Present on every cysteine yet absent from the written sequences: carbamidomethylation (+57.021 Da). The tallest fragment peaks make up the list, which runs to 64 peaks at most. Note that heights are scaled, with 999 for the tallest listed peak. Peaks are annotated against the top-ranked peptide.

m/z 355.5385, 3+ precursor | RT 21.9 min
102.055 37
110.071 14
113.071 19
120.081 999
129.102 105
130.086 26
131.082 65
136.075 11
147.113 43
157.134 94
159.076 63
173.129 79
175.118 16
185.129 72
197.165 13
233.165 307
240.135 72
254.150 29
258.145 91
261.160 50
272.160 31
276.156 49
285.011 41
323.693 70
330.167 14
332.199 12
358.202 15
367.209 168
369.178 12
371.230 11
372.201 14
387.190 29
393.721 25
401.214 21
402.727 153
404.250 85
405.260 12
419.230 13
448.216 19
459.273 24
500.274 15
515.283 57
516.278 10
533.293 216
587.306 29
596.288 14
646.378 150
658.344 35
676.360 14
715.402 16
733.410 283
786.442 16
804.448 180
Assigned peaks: 147.113 y1 +K, 276.156 y2 +E, 404.250 y3 +K, 533.293 y4 +E, 646.378 y5 +I, 323.693 y5^2, 733.410 y6 +S, 367.209 y6^2, 804.448 y7 +A, 402.727 y7^2, 459.273 y8^2 +I, 261.160 b2 +FI, 332.199 b3 +A, 419.230 b4 +S, 129.102 y1-H2O, 130.086 y1-NH3, 258.145 y2-H2O, 515.283 y4-H2O, 715.402 y6-H2O, 358.202 y6-H2O^2, 786.442 y7-H2O, 393.721 y7-H2O^2, 233.165 a2, 131.082 internal AS-CO, 157.134 internal IA-CO, 159.076 internal AS, 185.129 internal IA, 254.150 internal IAS-H2O, 272.160 internal IAS, 330.167 internal SIE, 369.178 internal EKE-H2O, 371.230 internal IEK, 387.190 internal EKE, 500.274 internal IEKE, 102.055 Imm-E, 120.081 Imm-F
Hits:
  FIASIEKEK (confidence 99%)
Elemental formula: C49H81N11O15
Theoretical neutral mass: 1063.5914 Da
Explained intensity: 89%
Residues whose order the peaks leave open: none

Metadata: The specimen is from Homo sapiens. Digestion was done with trypsin. The fragmentation method was HCD.